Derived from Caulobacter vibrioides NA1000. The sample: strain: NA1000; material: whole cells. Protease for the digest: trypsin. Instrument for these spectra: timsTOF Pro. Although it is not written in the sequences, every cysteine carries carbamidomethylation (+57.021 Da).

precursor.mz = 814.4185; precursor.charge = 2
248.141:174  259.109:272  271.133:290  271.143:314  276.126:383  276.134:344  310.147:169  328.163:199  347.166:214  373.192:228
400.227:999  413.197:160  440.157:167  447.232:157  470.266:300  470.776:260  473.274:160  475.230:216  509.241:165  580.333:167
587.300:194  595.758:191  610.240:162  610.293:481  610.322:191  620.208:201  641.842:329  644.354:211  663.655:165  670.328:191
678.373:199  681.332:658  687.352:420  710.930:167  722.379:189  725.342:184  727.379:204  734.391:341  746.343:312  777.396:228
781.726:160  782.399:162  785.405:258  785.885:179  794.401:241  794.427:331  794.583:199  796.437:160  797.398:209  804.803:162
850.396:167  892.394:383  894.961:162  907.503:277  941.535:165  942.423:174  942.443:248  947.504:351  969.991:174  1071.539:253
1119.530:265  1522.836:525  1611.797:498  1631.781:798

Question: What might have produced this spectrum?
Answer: FQAQM[Oxidation]VILATGGYGR
How sure: 99%

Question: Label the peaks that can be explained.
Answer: 248.141 [a2], 259.109 [b2-NH3], 276.134 [b2], 328.163 [internal QAQ], 347.166 [b3], 447.232 [a4], 475.230 [b4], 509.241 [y5], 610.293 [y6], 681.332 [y7], 777.396 [y8-NH3], 794.427 [y8], 907.503 [y9], 947.504 [b8]